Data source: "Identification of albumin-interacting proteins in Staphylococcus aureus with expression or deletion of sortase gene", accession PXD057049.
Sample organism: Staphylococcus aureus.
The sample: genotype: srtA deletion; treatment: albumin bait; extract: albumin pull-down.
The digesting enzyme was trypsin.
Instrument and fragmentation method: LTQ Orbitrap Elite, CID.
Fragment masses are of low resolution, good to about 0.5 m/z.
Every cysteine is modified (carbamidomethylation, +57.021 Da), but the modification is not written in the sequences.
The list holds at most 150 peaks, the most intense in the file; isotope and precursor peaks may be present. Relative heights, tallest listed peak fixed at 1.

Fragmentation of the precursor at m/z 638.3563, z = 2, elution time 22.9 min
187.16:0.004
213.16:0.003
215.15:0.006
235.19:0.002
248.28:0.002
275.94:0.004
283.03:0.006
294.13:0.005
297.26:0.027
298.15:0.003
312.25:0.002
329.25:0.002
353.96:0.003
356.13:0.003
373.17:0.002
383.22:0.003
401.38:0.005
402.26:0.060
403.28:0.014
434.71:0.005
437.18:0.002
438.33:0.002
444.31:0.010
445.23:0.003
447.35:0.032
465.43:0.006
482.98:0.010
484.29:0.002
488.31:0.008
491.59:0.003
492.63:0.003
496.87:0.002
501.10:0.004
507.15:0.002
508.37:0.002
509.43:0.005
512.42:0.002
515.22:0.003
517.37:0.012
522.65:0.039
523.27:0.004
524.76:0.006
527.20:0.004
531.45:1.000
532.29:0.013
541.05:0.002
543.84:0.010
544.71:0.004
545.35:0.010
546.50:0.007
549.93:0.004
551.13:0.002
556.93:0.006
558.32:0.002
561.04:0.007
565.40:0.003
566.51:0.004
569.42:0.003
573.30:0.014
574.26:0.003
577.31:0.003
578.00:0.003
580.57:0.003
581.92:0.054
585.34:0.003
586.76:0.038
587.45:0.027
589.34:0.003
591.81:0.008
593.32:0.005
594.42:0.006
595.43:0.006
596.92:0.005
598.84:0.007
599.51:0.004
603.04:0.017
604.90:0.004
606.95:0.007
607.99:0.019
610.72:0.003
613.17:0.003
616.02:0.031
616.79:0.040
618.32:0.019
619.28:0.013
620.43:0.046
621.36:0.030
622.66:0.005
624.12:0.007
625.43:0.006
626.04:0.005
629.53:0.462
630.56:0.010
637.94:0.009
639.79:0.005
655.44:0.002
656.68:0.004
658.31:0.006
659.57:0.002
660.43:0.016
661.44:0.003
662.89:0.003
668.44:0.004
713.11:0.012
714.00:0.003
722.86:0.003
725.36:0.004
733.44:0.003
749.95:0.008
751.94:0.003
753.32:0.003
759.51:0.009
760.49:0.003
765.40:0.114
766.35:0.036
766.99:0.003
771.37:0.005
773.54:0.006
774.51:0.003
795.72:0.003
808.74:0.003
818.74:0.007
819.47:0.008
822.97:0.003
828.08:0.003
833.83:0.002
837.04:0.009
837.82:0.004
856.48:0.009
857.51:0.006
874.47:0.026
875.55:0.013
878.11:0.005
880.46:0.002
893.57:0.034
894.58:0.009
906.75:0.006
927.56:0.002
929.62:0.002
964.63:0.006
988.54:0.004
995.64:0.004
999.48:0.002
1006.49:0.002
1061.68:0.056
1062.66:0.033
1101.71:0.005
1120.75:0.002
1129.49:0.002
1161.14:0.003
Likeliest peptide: ITPAKFTDLNR [0.99]
Molecular formula: C57H94N16O17 | Theoretical neutral mass: 1274.6983 Da | Mass error: -0.2 ppm | Intensity explained: 68% | Backbone bonds with an ion: 5 of 10 | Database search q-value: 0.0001 | Precursor neutral mass: 1274.698 Da
Ions assigned:
402.26: y3
403.28: y3 13C
447.35: y7^2
531.45: y9^2
581.92: y10^2
629.53: precursor-18^2
765.40: y6
766.35: y6 13C
874.47: b8
875.55: b8 13C
893.57: y7
894.58: y7 13C
1061.68: y9
1062.66: y9 13C